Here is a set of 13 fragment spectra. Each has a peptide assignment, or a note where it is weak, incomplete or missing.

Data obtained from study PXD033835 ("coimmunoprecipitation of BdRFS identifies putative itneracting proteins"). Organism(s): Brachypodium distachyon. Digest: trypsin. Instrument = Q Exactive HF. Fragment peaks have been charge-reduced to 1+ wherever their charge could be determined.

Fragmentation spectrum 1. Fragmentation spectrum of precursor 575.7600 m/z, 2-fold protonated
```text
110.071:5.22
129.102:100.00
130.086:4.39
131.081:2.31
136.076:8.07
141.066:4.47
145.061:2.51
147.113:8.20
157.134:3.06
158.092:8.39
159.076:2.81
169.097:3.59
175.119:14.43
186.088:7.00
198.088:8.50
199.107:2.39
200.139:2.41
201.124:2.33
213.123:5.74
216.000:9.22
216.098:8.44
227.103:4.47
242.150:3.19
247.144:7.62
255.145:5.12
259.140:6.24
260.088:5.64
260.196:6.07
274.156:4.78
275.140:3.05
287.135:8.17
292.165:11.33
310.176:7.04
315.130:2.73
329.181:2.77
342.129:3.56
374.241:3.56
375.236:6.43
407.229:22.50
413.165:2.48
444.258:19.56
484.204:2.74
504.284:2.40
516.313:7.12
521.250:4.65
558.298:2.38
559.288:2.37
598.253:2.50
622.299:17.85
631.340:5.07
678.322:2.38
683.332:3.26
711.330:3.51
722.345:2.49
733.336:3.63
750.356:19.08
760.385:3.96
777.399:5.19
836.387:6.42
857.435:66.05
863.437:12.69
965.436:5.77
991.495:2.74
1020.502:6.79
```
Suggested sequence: NAENYDPTAR
Certainty: good
Annotated peaks:
```text
110.071:5.22 <?>
129.102:100.00 <?>
130.086:4.39 <?>
131.081:2.31 <?>
136.076:8.07 <Imm-Y>
141.066:4.47 <?>
145.061:2.51 <?>
147.113:8.20 <?>
157.134:3.06 <?>
158.092:8.39 <a2>
159.076:2.81 <?>
169.097:3.59 <?>
175.119:14.43 <y1>
186.088:7.00 <b2>
198.088:8.50 <?>
199.107:2.39 <?>
200.139:2.41 <?>
201.124:2.33 <?>
213.123:5.74 <?>
216.000:9.22 <?>
216.098:8.44 <?>
227.103:4.47 <?>
242.150:3.19 <?>
247.144:7.62 <?>
255.145:5.12 <?>
259.140:6.24 <?>
260.088:5.64 <?>
260.196:6.07 <?>
274.156:4.78 <?>
275.140:3.05 <?>
287.135:8.17 <a3>
292.165:11.33 <?>
310.176:7.04 <?>
315.130:2.73 <b3>
329.181:2.77 <?>
342.129:3.56 <?>
374.241:3.56 <?>
375.236:6.43 <?>
407.229:22.50 <?>
413.165:2.48 <?>
444.258:19.56 <y4>
484.204:2.74 <?>
504.284:2.40 <?>
516.313:7.12 <?>
521.250:4.65 <?>
558.298:2.38 <?>
559.288:2.37 <y5>
598.253:2.50 <?>
622.299:17.85 <?>
631.340:5.07 <?>
678.322:2.38 <?>
683.332:3.26 <?>
711.330:3.51 <?>
722.345:2.49 <y6>
733.336:3.63 <?>
750.356:19.08 <?>
760.385:3.96 <?>
777.399:5.19 <?>
836.387:6.42 <y7>
857.435:66.05 <?>
863.437:12.69 <?>
965.436:5.77 <y8>
991.495:2.74 <?>
1020.502:6.79 <?>
```

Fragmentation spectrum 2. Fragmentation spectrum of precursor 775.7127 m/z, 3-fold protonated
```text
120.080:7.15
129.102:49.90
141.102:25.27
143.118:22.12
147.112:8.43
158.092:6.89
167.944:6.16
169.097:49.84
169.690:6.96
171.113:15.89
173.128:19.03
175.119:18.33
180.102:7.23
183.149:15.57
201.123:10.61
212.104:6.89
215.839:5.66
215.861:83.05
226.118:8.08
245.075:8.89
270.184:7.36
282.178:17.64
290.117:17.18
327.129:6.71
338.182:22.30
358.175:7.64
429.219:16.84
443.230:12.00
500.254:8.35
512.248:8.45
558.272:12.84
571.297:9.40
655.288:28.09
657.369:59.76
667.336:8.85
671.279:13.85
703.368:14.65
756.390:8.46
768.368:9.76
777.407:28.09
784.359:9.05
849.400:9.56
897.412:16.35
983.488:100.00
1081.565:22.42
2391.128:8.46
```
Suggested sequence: unknown

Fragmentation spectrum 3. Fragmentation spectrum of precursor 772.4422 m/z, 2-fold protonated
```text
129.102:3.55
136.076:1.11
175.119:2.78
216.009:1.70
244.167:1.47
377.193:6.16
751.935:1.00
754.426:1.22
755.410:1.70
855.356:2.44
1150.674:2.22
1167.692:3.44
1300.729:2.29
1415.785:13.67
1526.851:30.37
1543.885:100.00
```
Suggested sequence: none found

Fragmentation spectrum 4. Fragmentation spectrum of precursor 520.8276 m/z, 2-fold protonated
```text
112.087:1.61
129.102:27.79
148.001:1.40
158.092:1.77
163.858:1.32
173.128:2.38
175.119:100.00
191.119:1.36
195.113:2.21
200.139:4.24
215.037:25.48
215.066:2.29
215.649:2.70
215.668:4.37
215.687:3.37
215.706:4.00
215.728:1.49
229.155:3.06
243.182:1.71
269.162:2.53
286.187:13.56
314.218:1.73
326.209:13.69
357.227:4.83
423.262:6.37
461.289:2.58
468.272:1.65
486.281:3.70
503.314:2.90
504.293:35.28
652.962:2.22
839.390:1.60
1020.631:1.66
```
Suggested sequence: none found

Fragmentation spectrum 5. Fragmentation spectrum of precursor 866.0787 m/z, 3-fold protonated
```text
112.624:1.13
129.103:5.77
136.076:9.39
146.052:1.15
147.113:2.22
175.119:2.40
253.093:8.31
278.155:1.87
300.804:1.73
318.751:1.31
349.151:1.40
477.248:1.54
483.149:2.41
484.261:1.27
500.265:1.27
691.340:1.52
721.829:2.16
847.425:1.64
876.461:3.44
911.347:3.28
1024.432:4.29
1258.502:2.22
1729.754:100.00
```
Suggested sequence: unassigned

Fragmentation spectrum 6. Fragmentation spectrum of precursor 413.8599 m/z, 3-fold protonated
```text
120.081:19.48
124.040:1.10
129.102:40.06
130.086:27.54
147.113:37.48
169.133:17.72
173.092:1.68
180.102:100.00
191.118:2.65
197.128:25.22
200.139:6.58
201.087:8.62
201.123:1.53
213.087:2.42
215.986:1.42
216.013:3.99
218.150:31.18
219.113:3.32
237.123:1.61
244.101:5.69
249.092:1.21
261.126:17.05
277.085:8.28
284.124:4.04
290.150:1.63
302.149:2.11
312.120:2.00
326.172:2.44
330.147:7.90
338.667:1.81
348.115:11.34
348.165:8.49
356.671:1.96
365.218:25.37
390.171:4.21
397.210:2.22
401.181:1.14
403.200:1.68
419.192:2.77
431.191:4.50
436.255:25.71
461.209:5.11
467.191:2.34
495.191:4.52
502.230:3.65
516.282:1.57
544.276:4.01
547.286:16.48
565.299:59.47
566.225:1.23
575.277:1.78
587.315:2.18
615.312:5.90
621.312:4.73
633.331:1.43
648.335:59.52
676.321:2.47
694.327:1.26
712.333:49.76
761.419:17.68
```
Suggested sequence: no confident match

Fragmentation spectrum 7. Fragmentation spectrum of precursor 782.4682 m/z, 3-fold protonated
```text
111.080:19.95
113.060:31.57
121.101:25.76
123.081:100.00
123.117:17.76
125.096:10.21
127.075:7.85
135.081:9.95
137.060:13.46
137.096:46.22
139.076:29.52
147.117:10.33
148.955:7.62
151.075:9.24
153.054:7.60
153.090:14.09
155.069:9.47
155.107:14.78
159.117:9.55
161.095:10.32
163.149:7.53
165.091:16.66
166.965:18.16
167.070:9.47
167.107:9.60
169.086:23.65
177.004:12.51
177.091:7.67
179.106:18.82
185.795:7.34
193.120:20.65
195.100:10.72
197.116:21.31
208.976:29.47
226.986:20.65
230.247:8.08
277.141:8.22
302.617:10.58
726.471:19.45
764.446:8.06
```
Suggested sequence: no peptide assigned

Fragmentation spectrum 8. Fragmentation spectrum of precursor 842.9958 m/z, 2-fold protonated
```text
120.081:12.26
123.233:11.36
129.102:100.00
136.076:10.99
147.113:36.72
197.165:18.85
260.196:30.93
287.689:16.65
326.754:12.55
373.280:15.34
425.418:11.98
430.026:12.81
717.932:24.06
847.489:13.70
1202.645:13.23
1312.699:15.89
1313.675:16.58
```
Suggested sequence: KLIQENISSALDILK
Certainty: good
Annotated peaks:
```text
120.081:12.26 <?>
123.233:11.36 <?>
129.102:100.00 <y1-H2O>
136.076:10.99 <?>
147.113:36.72 <y1>
197.165:18.85 <?>
260.196:30.93 <y2>
287.689:16.65 <?>
326.754:12.55 <?>
373.280:15.34 <y3>
425.418:11.98 <?>
430.026:12.81 <?>
717.932:24.06 <?>
847.489:13.70 <?>
1202.645:13.23 <y11>
1312.699:15.89 <b12>
1313.675:16.58 <y12-NH3>
```

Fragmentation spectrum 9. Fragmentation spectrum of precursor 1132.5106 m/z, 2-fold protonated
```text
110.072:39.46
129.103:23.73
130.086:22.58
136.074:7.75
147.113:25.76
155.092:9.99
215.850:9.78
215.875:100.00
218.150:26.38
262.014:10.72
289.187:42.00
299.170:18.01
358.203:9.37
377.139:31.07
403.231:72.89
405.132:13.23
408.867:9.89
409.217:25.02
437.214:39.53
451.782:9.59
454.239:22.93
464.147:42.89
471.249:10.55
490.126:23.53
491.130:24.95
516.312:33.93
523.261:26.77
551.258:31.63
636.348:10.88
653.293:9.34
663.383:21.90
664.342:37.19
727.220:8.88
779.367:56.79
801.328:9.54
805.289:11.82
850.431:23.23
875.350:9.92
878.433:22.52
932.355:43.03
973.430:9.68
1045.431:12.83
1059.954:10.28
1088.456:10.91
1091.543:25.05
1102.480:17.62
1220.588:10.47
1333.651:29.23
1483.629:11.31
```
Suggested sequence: unassigned

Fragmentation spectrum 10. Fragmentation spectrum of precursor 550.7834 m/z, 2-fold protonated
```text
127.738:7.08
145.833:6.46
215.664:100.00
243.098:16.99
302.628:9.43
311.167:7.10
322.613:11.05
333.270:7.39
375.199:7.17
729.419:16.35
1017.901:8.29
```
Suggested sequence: [Acetyl]-AEEPATQGKK
Certainty: tentative
Annotated peaks:
```text
127.738:7.08 <?>
145.833:6.46 <?>
215.664:100.00 <?>
243.098:16.99 <b2>
302.628:9.43 <?>
311.167:7.10 <?>
322.613:11.05 <?>
333.270:7.39 <?>
375.199:7.17 <?>
729.419:16.35 <y7>
1017.901:8.29 <?>
```

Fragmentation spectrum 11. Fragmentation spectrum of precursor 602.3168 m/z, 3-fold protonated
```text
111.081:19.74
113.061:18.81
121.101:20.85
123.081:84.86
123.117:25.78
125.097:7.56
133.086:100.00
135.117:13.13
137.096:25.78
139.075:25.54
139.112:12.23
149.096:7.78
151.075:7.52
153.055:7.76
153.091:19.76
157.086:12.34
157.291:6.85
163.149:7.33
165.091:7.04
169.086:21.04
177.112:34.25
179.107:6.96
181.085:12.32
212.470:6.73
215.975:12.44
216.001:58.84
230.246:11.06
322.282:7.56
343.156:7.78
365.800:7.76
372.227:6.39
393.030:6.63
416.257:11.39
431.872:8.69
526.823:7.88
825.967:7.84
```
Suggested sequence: unidentified

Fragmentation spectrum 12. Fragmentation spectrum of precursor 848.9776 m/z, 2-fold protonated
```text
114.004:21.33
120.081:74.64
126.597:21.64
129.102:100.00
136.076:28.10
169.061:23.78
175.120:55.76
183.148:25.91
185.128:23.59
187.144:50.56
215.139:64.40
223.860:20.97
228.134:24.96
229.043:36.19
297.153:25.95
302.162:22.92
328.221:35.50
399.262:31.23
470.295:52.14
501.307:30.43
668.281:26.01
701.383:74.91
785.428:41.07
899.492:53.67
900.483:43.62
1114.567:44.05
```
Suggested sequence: TLLAAITNPTPESVAAK
Certainty: good
Annotated peaks:
```text
114.004:21.33 <?>
120.081:74.64 <?>
126.597:21.64 <?>
129.102:100.00 <y1-H2O>
136.076:28.10 <?>
169.061:23.78 <?>
175.120:55.76 <?>
183.148:25.91 <?>
185.128:23.59 <?>
187.144:50.56 <a2>
215.139:64.40 <b2>
223.860:20.97 <?>
228.134:24.96 <?>
229.043:36.19 <?>
297.153:25.95 <?>
302.162:22.92 <?>
328.221:35.50 <b3>
399.262:31.23 <b4>
470.295:52.14 <b5>
501.307:30.43 <?>
668.281:26.01 <?>
701.383:74.91 <y7>
785.428:41.07 <?>
899.492:53.67 <y9>
900.483:43.62 <?>
1114.567:44.05 <y11>
```

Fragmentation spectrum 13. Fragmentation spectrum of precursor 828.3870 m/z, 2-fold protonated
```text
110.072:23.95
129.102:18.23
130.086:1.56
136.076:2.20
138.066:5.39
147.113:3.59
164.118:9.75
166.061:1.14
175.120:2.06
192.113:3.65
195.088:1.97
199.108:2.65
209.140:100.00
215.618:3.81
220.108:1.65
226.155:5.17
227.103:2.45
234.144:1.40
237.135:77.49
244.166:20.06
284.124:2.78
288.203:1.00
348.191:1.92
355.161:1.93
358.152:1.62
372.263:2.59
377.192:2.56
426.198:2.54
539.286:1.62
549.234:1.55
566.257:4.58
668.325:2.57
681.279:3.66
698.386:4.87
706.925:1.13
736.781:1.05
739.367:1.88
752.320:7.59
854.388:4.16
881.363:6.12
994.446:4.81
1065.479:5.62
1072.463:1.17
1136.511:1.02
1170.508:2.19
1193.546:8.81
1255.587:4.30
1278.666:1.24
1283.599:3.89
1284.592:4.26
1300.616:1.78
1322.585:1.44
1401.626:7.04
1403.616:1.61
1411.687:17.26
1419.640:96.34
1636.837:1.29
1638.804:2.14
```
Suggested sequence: no confident match